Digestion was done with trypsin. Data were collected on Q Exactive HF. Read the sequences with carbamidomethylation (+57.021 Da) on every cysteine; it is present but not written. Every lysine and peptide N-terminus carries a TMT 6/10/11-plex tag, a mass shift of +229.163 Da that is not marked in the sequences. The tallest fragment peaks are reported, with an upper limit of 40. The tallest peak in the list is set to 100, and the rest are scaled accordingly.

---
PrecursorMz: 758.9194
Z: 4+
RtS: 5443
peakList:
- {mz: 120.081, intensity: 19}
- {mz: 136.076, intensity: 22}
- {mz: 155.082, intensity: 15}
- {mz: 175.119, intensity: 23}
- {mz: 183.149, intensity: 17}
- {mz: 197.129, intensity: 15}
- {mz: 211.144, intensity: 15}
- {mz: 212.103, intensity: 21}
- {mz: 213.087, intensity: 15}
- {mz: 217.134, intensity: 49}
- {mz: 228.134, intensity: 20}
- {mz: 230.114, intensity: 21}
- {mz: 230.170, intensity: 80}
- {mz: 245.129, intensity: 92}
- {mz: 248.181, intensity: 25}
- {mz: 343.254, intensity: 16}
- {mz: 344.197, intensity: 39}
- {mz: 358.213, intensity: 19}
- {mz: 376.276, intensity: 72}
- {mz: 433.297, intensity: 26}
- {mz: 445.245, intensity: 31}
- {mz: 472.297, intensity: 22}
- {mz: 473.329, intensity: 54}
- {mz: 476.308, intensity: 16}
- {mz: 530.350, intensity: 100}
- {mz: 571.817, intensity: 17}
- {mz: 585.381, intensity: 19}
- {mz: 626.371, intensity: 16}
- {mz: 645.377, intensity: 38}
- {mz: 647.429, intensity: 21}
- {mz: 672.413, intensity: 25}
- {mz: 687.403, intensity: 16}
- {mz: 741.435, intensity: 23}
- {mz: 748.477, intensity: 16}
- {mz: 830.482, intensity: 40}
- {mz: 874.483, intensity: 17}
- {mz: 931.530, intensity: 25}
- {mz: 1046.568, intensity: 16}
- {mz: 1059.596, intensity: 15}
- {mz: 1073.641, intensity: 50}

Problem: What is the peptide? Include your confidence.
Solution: IELSSATQTEINLPFITATQDGPK
Probability: 0.99
Also possible: none in contention

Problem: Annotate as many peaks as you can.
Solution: 376.276 [y1]; 473.329 [y2]; 530.350 [y3]; 645.377 [y4]; 874.483 [y6]; 1046.568 [y8]; 343.254 [b1]; 472.297 [b2]; 585.381 [b3]; 672.413 [b4]; 830.482 [b6]; 931.530 [b7]; 1059.596 [b8]; 571.817 [y9-NH3 2+]; 741.435 [b5-H2O]; 155.082 [internal GP]; 183.149 [internal LP-CO]; 211.144 [internal LP]; 212.103 [internal TQ-H2O]; 217.134 [internal PF-CO]; 228.134 [internal IN]; 230.114 [internal TQ]; 245.129 [internal PF]; 358.213 [internal LPF]; 120.081 [immonium F]; 230.170 [cleaved tag]

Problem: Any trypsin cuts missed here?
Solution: No.

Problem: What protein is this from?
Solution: Chaperone protein dnaK2 (dnaK2, P50021), residues 265 to 288; it is shared, with other genes numbering 2.